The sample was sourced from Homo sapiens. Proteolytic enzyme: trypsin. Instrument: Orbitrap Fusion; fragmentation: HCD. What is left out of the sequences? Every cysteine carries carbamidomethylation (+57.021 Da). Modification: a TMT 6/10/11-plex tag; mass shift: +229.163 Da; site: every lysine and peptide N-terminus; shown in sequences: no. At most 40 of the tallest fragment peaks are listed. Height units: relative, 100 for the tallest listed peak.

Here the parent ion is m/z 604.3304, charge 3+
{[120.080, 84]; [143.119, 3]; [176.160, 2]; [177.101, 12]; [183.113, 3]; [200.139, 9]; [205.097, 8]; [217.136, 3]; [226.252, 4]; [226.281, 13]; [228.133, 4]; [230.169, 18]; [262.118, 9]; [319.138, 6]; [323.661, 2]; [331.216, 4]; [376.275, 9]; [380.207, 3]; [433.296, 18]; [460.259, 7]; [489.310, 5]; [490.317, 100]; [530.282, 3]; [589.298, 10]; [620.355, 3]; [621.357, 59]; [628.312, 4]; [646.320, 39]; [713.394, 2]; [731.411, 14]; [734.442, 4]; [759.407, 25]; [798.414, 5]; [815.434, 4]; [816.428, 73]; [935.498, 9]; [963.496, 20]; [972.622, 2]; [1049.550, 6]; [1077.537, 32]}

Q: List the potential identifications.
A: {"TEEGLGFNIMGGK": "secure, 99%"}

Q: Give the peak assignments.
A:
- 376.275: y1
- 433.296: y2
- 490.317: y3
- 621.357: y4
- 734.442: y5
- 331.216: b1
- 460.259: b2
- 589.298: b3
- 646.320: b4
- 759.407: b5
- 816.428: b6
- 963.496: b7
- 1077.537: b8
- 628.312: b4-H2O
- 798.414: b6-H2O
- 731.411: a5
- 935.498: a7
- 1049.550: a8
- 177.101: int GF-CO
- 200.139: int NI-CO
- 205.097: int GF
- 228.133: int NI
- 262.118: int FN
- 319.138: int GFN
- 120.080: imm F
- 230.169: whole tag

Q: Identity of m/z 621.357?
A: The ion observed at m/z 621.357 is y4. It represents the last 4 residues (MGGK), charge 1+.

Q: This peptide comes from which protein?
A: Protein lin-7 homolog C (LIN7C, Q9NUP9), residues 99 to 111.

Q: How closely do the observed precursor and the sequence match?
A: The theoretical m/z is 604.3306, which gives an error of -0.4 ppm.

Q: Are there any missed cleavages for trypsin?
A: Missed sites: 0.